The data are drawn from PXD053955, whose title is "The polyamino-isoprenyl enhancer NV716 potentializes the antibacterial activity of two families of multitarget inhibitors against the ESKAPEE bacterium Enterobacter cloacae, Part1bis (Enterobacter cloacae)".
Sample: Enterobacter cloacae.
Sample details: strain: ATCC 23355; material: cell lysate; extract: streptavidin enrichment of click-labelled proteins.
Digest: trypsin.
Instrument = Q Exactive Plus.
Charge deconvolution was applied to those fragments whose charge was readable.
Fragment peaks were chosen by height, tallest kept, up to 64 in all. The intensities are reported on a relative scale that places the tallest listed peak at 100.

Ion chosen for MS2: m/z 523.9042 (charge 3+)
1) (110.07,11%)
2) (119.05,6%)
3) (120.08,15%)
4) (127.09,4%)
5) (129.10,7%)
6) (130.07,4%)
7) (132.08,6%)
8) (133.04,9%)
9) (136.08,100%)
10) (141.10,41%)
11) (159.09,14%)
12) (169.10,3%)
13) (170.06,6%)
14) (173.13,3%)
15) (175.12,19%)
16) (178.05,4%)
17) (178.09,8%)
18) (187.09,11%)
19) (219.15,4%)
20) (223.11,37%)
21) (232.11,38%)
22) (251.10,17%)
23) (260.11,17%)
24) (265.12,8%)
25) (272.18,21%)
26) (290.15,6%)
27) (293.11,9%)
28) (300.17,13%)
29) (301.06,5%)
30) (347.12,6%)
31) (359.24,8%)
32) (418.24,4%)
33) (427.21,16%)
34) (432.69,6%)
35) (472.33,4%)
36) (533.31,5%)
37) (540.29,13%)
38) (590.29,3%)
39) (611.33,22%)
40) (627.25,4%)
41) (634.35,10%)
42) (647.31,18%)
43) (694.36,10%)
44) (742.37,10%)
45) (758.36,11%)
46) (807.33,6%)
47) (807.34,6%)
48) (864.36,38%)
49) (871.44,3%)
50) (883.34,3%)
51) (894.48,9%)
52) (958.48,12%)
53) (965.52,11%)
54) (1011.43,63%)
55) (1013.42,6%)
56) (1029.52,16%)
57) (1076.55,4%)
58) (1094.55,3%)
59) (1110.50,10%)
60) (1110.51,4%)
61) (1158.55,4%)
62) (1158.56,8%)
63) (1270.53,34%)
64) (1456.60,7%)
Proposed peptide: LWC(cam)VFGC(cam)GGDRDK (99%)
Modifications: carbamidomethylation on C3 and carbamidomethylation on C7
Chemical formula: C67H100N20O20S2
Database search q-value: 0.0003
Protein: UDP-N-acetylmuramoyl-L-alanyl-D-glutamate--2,6-diaminopimelate ligase (murE, A0A2T4Y529)
Organism: Enterobacter cloacae
Neutral mass: 1568.691 Da
Residues whose order the peaks leave open: G9-D10, R11-K13
Annotated peaks: {"y3": 418.24, "y5": 590.29, "y6": 647.31, "y7": 807.34, "y8": 864.36, "y8++": 432.69, "y9": 1011.43, "y10": 1110.50, "y11": 1270.53, "y12": 1456.60, "b2": 300.17, "y1-H2O": 129.10, "y11-NH3++": 627.25, "a2": 272.18, "F immonium": 120.08, "C(cam) immonium": 133.04, "W immonium": 159.09}